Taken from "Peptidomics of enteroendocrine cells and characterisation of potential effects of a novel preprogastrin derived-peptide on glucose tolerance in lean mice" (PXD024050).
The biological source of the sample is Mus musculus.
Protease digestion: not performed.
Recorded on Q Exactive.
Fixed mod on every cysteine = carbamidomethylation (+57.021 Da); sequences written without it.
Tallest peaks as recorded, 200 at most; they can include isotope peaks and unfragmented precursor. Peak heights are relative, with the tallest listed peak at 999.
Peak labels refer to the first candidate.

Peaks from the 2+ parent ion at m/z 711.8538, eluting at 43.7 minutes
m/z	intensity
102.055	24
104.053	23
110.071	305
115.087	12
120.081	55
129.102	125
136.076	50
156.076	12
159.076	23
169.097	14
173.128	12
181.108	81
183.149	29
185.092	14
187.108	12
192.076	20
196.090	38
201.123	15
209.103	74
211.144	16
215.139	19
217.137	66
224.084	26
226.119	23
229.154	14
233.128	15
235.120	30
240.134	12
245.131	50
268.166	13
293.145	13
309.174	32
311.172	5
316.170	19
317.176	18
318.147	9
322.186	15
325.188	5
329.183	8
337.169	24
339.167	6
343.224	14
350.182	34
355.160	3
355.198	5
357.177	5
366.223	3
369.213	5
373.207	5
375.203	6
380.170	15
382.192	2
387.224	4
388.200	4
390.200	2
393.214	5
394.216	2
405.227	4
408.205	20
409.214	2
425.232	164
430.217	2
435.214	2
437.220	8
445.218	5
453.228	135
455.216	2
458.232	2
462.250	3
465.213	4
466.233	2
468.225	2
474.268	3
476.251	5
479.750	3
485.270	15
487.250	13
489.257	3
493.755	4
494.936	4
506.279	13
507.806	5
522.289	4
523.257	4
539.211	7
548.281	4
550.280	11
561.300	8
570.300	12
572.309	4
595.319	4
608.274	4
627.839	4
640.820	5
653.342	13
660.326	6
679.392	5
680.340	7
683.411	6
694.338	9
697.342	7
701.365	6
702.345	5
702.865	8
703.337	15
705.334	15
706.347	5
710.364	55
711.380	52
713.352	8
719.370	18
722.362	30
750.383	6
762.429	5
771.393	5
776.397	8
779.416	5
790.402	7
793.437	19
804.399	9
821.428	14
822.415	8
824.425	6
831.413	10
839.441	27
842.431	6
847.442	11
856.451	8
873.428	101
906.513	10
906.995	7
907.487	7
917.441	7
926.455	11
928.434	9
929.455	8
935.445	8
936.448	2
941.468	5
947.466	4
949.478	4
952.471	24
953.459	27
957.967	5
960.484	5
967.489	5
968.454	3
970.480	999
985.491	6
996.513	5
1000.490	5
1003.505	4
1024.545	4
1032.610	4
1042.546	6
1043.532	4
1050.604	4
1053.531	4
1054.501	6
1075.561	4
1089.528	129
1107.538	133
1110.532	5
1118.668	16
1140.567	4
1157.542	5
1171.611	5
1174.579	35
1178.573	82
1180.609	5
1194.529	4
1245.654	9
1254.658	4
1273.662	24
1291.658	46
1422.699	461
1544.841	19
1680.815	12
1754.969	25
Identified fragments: 405.23 -> y3 +RVM | 506.28 -> y4 +T | 653.34 -> y5 +F | 873.43 -> y7 +YG | 437.22 -> y7²⁺ | 970.48 -> y8 +P | 1107.54 -> y9 +H | 1178.57 -> y10 +A | 1291.66 -> y11 +L | 245.13 -> b2 +ML | 316.17 -> b3 +A | 453.23 -> b4 +H | 550.28 -> b5 +P | 357.18 -> b6²⁺ +Y | 917.44 -> b8 +GF | 1174.58 -> b10 +TR | 388.20 -> y3-NH3 | 952.47 -> y8-H2O | 953.46 -> y8-NH3 | 1089.53 -> y9-H2O | 435.21 -> b4-H2O | 1157.54 -> b10-NH3 | 217.14 -> a2 | 425.23 -> a4 | 703.34 -> prec-NH3²⁺ | 1422.70 -> prec | 181.11 -> internal AH-CO | 209.10 -> internal AH | 235.12 -> internal HP | 318.15 -> internal PYG | 322.19 -> internal LAH | 465.21 -> internal PYGF | 722.36 -> internal PYGFTR | 104.05 -> immonium M | 110.07 -> immonium H | 120.08 -> immonium F | 136.08 -> immonium Y
Top hit: MLAHPYGFTRVM
Confidence: very high, 99%
Chemical formula: C65H99N17O15S2
Error: -1.2 ppm
Explained intensity: 68%
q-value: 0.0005
Precursor neutral mass: 1421.693 Da
Residues the ladder does not order: V11-M12